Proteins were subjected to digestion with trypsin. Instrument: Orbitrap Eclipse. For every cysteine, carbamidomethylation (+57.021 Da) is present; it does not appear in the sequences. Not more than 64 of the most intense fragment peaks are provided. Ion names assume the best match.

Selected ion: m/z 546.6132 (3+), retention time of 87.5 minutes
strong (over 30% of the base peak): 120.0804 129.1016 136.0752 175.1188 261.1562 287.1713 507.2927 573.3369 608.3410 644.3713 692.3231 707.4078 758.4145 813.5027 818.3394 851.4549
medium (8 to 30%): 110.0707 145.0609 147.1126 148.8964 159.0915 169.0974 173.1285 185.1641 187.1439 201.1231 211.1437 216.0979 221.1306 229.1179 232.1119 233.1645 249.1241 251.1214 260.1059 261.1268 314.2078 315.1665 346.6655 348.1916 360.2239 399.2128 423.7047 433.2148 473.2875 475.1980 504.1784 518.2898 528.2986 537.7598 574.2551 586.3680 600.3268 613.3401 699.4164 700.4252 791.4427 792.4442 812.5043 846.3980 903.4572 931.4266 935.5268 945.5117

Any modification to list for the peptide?
No modifications to list.

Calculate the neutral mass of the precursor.
Neutral mass = 3 × (m/z − 1.00728) = 1636.818 Da.

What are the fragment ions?
y1 +K at 147.1126, y2 +N at 261.1562, y3 +V at 360.2239, y4 +F at 507.2927, y5 +T at 608.3410, y6 +V at 707.4078, y8 +DI at 935.5268, b2 +SG at 145.0609, b3 +A at 216.0979, b4 +V at 315.1665, b5 +C at 475.1980, b8 +VED at 818.3394, b9 +I at 931.4266, y1-H2O at 129.1016, a4 at 287.1713, int. IVT at 314.2078, int. VTF at 348.1916, int. CVED at 504.1784, imm(F) at 120.0804

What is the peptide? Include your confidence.
SGAVCVEDIVTFVNK (confidence 0.99)

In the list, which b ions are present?
b2, b3, b4, b5, b8 and b9.

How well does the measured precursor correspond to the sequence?
The error is +2.9 ppm relative to the theoretical m/z of 546.6116.

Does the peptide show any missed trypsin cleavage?
Zero missed sites.